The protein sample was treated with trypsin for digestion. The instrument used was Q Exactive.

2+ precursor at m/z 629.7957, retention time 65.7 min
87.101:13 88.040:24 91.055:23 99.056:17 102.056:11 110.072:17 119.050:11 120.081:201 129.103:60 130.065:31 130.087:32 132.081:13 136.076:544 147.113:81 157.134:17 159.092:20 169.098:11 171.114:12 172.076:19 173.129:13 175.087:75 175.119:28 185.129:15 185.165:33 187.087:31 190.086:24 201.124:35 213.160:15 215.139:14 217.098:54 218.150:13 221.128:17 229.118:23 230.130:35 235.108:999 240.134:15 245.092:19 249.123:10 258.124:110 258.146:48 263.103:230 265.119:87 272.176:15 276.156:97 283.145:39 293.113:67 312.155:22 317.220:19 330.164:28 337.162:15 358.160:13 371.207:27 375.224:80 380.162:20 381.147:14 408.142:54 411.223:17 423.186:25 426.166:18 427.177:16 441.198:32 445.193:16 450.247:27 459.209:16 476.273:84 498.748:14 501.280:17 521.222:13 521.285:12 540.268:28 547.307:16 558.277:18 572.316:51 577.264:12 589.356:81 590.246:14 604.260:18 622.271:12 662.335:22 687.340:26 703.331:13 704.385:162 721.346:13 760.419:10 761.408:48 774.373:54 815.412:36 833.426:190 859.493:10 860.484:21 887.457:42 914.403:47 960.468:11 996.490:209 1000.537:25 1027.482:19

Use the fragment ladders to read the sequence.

With m/z 629.7957 and charge 2+, the precursor has a neutral mass of 1257.577 Da.

Series: y; read from: C-terminus; start: water plus a proton (19.018):
y1 147.113: +128.095 = K
y2 276.156: +129.043 = E
y3 375.224: +99.068 = V
y4 476.273: +101.049 = T
y5 589.356: +113.083 = L/I
y6 704.385: +115.029 = D
y7 833.426: +129.041 = E
y8 996.490: +163.064 = Y
Gap between the last y ion and the whole peptide (MH+): 262.09 = tentatively D + F, or M + M, order unknown

b series, reading in from the N-terminus, initial value a proton (1.007):
b2 263.103: +262.096 = tentatively D + F, or M + M, order unknown
b3 426.166: +163.063 = Y

The steps fix (262.096 Da)YEDLTVEK, where a mass stands for residues that they leave open. Any L could be I.

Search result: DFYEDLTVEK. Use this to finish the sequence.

262.096 Da is DF, whose residues add up to 262.095.
The peptide's calculated mass is 1257.576 Da.

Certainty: confident, 99%
Peaks accounted for: 88.040 -> a1, 102.056 -> imm E, 120.081 -> imm F, 129.103 -> y1-H2O, 130.087 -> y1-NH3, 136.076 -> imm Y, 147.113 -> y1, 173.129 -> int TV-CO, 201.124 -> int TV, 215.139 -> int LT, 229.118 -> int DL, 235.108 -> a2, 245.092 -> b2-H2O, 258.146 -> y2-H2O, 263.103 -> b2, 265.119 -> int YE-CO, 276.156 -> y2, 293.113 -> int YE, 312.155 -> int DLT-H2O, 330.164 -> int DLT, 358.160 -> int EDL, 375.224 -> y3, 408.142 -> int YED, 426.166 -> b3, 459.209 -> int EDLT, 476.273 -> y4, 498.748 -> y8++, 521.222 -> int YEDL, 589.356 -> y5, 704.385 -> y6, 815.412 -> y7-H2O, 833.426 -> y7, 996.490 -> y8